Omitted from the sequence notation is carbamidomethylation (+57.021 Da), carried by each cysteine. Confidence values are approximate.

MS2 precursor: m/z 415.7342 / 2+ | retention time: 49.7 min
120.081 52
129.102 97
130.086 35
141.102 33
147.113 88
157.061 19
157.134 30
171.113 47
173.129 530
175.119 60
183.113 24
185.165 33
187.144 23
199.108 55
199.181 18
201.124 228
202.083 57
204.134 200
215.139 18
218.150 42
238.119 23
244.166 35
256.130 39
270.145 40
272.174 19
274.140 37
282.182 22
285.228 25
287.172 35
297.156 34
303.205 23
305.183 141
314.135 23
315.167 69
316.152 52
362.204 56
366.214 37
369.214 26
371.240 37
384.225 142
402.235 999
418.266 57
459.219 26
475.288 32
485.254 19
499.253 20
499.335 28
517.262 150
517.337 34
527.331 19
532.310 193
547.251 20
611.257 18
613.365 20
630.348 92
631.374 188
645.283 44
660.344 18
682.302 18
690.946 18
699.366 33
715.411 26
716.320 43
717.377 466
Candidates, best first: {"ISLDPTGK": "99%"}
Modified residues: none | Precursor mass error: -0.8 ppm | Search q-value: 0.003 | Observed mass: 829.454 Da
Assignments:
129.102: y1-H2O
130.086: y1-NH3
147.113: y1
171.113: internal PT-CO
173.129: a2
183.113: b2-H2O
199.108: internal PT
201.124: b2
204.134: y2
238.119: internal PTG-H2O
256.130: internal PTG
287.172: y3-H2O
305.183: y3
314.135: internal DPT
316.152: internal SLD
384.225: y4-H2O
402.235: y4
499.253: y5-H2O
517.262: y5
630.348: y6
699.366: y7-H2O
717.377: y7
Probable second peptide in the scan: SLVGLGGTK/2 at m/z 416.25, with y4 362.204, y5 475.288, y6 532.310, y7 631.374

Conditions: Recorded for this sample: organism: Cuerna striata; material: spermatostyles (pooled from several males); extract: SDS-PAGE gel slice, in-gel tryptic digest; fraction: gel slice 2. enzyme=trypsin. The spectra were recorded on Orbitrap Fusion Lumos.